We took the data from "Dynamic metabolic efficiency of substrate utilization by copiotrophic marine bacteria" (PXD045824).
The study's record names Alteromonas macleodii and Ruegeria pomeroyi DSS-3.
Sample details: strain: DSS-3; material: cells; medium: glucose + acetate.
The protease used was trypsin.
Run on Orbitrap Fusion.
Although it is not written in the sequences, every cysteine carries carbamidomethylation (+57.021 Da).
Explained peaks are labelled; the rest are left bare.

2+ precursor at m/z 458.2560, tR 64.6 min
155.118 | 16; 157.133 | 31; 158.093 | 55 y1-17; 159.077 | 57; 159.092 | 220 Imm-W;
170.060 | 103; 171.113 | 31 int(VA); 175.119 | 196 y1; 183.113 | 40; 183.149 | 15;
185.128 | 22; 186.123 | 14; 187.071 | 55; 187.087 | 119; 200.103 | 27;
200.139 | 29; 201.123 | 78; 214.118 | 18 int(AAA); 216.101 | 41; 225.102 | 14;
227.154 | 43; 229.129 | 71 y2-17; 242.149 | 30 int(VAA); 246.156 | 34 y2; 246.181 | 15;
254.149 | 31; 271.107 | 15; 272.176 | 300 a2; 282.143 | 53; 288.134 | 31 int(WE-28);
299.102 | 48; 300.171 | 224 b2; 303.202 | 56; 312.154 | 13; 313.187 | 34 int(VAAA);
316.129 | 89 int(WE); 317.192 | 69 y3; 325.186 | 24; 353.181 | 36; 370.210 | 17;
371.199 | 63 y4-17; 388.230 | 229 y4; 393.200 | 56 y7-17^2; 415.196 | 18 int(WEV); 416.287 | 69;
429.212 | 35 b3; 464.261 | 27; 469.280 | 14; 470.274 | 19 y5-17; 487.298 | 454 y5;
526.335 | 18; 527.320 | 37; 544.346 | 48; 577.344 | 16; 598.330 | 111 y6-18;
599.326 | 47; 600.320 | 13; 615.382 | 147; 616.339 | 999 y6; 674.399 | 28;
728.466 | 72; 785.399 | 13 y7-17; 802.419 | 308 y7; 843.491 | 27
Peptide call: IWEVAAAR
Confidence in the match: 0.99
Runners-up: n/a
Chemical formula: C42H66N12O11
Precursor error: +0.1 ppm
Explained intensity: 70%
Bonds covered: 7 of 7
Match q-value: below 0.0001
Protein match: Replicative DNA helicase (dnaB, Q5LQ41)
Protein's organism: Ruegeria pomeroyi
Measured neutral mass: 914.497 Da
Likely co-fragmented peptide: ADLAQLGVK/2 at m/z 457.77, with 187.071 [b2] | 246.181 [y2] | 303.202 [y3] | 416.287 [y4] | 544.346 [y5] | 615.382 [y6] | 728.466 [y7] | 843.491 [y8]